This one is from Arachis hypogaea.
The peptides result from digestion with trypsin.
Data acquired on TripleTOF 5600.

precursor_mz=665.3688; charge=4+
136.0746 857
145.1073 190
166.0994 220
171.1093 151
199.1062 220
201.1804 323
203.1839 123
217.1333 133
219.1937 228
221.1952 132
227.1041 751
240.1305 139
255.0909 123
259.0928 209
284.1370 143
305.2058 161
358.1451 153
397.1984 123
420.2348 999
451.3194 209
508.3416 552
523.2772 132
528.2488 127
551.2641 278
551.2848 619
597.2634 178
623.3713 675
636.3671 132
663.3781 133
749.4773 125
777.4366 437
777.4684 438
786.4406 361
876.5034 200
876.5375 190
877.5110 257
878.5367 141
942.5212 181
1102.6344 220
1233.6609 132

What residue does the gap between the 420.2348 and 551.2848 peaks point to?
That is a gap of 131.0500, so it matches methionine (M) (residue mass 131.0405).

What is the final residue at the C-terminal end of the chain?
Lysine, written K.

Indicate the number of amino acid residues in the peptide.
Its length is 19 residues.

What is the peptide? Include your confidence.
* (itraq8)-N(deam)MIIVPEMIGSIIGVYN(deam)GK(itraq8)	0.98

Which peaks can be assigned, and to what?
[(136.07, "Y immonium"), (199.11, "internal PE-28"), (227.10, "internal PE"), (358.15, "internal PEM"), (420.23, "b(1)"), (451.32, "y(1)"), (508.34, "y(2)"), (523.28, "a(2)"), (528.25, "internal PEMIG"), (551.28, "b(2)"), (623.37, "y(3)"), (636.37, "a(3)"), (777.44, "b(4)"), (786.44, "y(4)"), (876.50, "b(5)"), (942.52, "y(6)"), (1233.66, "b(8)")]

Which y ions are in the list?
y1, y2, y3, y4 and y6.